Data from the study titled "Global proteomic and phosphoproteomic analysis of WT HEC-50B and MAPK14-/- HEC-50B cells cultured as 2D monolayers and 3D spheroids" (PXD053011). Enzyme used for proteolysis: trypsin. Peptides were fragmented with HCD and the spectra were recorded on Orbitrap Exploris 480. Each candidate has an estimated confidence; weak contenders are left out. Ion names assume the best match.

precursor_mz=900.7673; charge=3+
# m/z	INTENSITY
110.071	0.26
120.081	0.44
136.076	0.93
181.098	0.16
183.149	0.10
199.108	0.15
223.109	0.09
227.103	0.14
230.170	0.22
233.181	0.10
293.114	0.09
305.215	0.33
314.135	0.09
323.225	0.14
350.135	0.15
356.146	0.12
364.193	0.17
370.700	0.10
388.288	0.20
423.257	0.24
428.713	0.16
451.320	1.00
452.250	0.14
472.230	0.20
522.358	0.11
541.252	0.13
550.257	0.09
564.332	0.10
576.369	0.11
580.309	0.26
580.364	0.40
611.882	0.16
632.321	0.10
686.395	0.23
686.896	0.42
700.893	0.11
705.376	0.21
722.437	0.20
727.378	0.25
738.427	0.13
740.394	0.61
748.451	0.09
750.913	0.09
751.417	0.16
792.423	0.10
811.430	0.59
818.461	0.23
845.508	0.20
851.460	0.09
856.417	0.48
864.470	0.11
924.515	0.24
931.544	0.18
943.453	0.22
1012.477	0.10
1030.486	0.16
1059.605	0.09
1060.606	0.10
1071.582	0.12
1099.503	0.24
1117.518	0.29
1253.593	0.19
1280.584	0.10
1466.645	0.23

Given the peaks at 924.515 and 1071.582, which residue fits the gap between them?
The gap is 147.067, which matches phenylalanine (F), residue mass 147.068.

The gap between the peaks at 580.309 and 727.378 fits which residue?
Here the gap is 147.069, a match for phenylalanine (F) with its residue mass of 147.068.

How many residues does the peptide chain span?
Peptide length = 17 residues.

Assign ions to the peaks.
- 451.320: y1 +K[TMTpro]
- 580.364: y2 +E
- 740.394: y3 +C[Carbamidomethyl]
- 370.700: y3 2+
- 811.430: y4 +A
- 924.515: y5 +L
- 1071.582: y6 +F
- 452.250: b1 +[TMTpro]-M[Oxidation]
- 580.309: b2 +Q
- 727.378: b3 +F
- 856.417: b4 +E
- 943.453: b5 +S
- 1030.486: b6 +S
- 1117.518: b7 +S
- 1280.584: b8 +Y
- 1466.645: b10 +EG
- 792.423: b4-CH4SO
- 1012.477: b6-H2O
- 1099.503: b7-H2O
- 293.114: internal-YE
- 350.135: internal-YEG
- 120.081: F immonium
- 136.076: Y immonium
- 305.215: cleaved tag

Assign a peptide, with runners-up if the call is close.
{"[TMTpro]-M[Oxidation]QFESSSYEGYFLAC[Carbamidomethyl]EK[TMTpro]": 0.99}

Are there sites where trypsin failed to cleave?
Missed cleavages: none.

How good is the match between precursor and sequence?
Calc. m/z 900.7654, error +2.1 ppm.

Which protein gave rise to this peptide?
Interleukin-18 (IL18, Q14116), residues 149 to 165.

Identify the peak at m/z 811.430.
The ion y4 accounts for m/z 811.430: the last 4 residues (ACEK), charge 1+.